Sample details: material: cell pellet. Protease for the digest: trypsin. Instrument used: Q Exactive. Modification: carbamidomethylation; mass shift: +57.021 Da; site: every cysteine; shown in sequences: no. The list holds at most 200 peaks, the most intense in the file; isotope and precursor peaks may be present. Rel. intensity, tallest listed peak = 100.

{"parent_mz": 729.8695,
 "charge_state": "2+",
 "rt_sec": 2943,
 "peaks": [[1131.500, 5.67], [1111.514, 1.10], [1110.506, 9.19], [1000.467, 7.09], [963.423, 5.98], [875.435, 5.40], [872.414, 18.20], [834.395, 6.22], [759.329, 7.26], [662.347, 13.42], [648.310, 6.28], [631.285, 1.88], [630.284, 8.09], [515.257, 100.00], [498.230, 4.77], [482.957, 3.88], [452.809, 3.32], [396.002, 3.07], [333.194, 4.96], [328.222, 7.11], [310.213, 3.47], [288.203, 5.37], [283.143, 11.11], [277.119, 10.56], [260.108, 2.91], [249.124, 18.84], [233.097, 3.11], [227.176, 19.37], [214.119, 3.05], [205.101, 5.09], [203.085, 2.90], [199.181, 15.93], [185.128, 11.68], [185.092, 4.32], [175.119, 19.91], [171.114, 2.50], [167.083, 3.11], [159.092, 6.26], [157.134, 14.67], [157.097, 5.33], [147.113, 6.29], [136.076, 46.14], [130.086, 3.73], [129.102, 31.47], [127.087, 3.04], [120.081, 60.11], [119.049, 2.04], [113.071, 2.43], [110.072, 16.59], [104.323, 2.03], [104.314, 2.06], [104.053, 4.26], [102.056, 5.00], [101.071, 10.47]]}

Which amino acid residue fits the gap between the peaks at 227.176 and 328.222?
Gap 101.046: threonine (T), residue mass 101.048.

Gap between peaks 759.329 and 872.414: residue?
Measured gap 113.085 versus residue mass 113.084: a match to leucine or isoleucine (L/I).

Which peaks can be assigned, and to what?
175.119 y1+ +R, 515.257 y4+ +PNE, 630.284 y5+ +D, 759.329 y6+ +E, 872.414 y7+ +I, 1000.467 y8+ +Q, 1131.500 y9+ +M, 227.176 b2+ +LL, 328.222 b3+ +T, 498.230 y4-NH3+, 310.213 b3-H2O+, 199.181 a2+, 101.071 imm(Q), 102.056 imm(E), 104.053 imm(M), 631.285 y5+ iso1

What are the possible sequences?
#1 LLTMQIEDPNER: 0.99